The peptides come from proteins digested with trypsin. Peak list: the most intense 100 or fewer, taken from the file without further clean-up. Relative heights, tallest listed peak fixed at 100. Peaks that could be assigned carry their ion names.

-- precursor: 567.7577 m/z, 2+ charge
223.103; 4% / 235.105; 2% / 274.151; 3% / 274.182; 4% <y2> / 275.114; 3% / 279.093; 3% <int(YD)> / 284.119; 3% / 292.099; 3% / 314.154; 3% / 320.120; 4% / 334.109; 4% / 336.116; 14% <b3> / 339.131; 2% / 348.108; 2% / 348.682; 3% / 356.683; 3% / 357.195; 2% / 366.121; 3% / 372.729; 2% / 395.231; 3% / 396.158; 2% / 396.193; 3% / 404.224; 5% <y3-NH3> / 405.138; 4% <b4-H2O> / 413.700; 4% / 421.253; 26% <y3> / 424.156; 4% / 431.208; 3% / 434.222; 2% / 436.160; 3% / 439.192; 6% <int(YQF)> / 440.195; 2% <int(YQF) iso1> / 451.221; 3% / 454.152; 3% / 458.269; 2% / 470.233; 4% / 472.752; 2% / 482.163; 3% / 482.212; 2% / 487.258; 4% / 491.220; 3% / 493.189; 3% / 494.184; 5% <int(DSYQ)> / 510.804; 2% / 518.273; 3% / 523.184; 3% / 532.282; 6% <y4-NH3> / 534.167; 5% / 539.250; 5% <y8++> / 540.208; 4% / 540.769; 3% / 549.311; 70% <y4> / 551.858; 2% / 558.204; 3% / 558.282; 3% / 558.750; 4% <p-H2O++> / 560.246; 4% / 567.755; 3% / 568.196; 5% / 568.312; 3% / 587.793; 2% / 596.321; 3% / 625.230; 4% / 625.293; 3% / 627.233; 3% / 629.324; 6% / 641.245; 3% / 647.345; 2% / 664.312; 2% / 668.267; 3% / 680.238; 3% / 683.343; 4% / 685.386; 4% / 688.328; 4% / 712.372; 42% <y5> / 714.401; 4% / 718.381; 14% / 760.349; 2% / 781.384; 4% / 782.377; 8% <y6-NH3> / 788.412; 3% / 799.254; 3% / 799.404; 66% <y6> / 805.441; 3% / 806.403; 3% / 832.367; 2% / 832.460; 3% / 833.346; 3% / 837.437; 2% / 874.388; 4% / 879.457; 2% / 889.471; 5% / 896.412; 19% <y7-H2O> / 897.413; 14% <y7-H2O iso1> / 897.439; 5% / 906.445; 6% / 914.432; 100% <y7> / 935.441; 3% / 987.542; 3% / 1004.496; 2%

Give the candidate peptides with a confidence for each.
{"GYDSYQFVR": 0.99}

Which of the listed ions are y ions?
y2, y3, y4, y5, y6, y7 and y8.

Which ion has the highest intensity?
m/z: 914.432 | Ion: y7 | Description: the last 7 residues (DSYQFVR), charge 1+